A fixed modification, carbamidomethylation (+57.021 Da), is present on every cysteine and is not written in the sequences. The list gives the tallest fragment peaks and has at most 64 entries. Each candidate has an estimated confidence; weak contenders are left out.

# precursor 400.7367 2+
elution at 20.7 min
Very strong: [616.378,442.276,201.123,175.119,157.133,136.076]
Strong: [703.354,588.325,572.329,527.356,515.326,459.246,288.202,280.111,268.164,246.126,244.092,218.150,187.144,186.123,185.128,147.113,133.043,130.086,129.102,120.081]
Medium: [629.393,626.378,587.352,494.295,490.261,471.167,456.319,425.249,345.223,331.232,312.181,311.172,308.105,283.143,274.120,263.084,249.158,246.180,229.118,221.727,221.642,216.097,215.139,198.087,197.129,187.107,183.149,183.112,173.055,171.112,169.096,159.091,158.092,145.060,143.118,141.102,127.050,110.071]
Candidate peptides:
- CLAPLVK (0.85)
- CIAPLVK (0.05)
Calculated monoisotopic mass: 799.4626 Da
Mass error: -4.7 ppm
Share of listed intensity explained: 14%
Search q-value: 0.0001
Precursor neutral mass: 799.459 Da
Peaks accounted for under the best match: y_1 = 147.113 | y_1-H2O = 129.102 | a_2 = 246.126 | a_1 = 133.043 | y_1-NH3 = 130.086 | y_5 = 527.356 | y_4 = 456.319 | y_2 = 246.180 | b_2 = 274.120

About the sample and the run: Biological source: Arabidopsis thaliana. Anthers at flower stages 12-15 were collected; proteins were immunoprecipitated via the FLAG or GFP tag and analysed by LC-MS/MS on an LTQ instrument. The sample: material: anthers; time: flower stage 12-15; genotype: QQS overexpression (35S:QQS-GFP); extract: anti-GFP immunoprecipitation. For digestion, trypsin was used. Run on LTQ, fragmented with HCD.